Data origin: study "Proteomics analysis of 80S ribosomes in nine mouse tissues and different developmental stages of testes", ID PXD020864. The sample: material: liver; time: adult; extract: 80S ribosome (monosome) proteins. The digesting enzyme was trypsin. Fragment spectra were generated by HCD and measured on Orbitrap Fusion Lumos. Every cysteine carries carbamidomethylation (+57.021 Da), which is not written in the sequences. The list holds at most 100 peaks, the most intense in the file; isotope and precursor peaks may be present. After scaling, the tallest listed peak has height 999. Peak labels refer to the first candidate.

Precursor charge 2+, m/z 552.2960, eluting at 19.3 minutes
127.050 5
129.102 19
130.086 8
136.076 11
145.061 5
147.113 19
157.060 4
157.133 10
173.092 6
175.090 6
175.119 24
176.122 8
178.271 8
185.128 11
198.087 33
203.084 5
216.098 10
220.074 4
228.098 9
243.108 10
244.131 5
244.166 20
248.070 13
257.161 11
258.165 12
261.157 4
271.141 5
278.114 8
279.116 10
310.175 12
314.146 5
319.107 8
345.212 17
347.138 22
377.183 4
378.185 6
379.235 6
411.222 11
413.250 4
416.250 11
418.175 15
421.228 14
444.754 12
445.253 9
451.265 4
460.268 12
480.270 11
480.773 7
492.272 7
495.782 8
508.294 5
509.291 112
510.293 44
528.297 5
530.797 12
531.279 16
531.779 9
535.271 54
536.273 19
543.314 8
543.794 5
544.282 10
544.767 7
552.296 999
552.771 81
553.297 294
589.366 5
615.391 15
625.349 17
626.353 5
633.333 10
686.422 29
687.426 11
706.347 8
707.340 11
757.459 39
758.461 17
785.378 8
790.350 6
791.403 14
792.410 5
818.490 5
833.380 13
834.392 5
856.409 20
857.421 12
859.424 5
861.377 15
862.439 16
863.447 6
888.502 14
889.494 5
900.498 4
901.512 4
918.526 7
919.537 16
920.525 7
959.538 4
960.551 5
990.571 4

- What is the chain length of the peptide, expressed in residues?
  Length: 11 residues.

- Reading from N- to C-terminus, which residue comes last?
  It is lysine (K).

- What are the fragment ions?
  y1 +K at 147.113 | y3 +PT at 345.212 | y4 +A at 416.250 | y6 +AK at 615.391 | y7 +A at 686.422 | y8 +A at 757.459 | y8 2+ at 379.235 | y9 +M at 888.502 | y9 2+ at 444.754 | y10 +A at 959.538 | y10 2+ at 480.270 | b1 +(carb)-T at 145.061 | b2 +A at 216.098 | b3 +M at 347.138 | b4 +A at 418.175 | y1-H2O at 129.102 | y1-NH3 at 130.086 | b2-H2O at 198.087 | prec-NH3 2+ at 543.794 | prec 2+ at 552.296 | y9 2+ iso1 at 445.253 | y10 2+ iso1 at 480.773 | y7 iso1 at 687.426 | y8 iso1 at 758.461

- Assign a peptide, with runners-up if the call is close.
  (carb)-TAMAAAKAPTK
Certainty: 0.90

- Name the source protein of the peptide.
  Large ribosomal subunit protein eL24 (Rpl24, Q8BP67), residues 125 to 135.

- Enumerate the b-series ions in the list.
  b1, b2, b3 and b4.

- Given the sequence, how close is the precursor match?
  Against the calculated m/z of 552.2975, the error is -2.7 ppm.

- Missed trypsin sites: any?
  1 altogether: after K7.